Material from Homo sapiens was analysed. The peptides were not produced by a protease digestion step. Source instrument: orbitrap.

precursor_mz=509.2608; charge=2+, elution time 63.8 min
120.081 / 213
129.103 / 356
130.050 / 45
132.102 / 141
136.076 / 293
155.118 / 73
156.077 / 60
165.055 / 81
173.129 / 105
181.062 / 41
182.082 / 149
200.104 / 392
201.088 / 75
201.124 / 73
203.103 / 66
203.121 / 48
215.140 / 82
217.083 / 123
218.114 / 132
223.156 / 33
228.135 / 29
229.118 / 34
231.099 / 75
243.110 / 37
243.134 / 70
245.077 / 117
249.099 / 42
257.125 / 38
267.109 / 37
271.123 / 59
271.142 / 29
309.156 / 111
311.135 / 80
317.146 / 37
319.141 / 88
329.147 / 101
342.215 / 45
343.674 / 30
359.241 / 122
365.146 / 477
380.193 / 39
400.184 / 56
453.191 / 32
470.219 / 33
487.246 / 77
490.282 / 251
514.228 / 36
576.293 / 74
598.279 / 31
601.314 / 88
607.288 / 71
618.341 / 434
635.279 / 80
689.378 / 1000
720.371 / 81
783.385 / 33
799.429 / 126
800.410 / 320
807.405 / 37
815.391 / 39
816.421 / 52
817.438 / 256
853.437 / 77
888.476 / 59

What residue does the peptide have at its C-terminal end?
L/I, that is, leucine or isoleucine.

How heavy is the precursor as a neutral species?
1016.507 Da, where the mass equals 2 times (m/z − 1.00728).

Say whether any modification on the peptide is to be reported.
Yes, modified as follows: acetylation on the N-terminus.

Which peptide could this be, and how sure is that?
[+42.0106]-SAQAQMRAL
Estimated confidence: high, 99%
Also possible: n/a

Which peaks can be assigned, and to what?
132.102 -> y1, 359.241 -> y3, 490.282 -> y4, 618.341 -> y5, 689.378 -> y6, 817.438 -> y7, 888.476 -> y8, 130.050 -> b1, 201.088 -> b2, 329.147 -> b3, 400.184 -> b4, 815.391 -> b7, 342.215 -> y3-NH3, 601.314 -> y5-NH3, 800.410 -> y7-NH3, 311.135 -> b3-H2O, 200.104 -> int. AQ, 271.142 -> int. AQA, 487.246 -> int. AQMR

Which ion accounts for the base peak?
At m/z 689.378 the ion is y6, which denotes the last 6 residues (AQMRAL), charge 1+.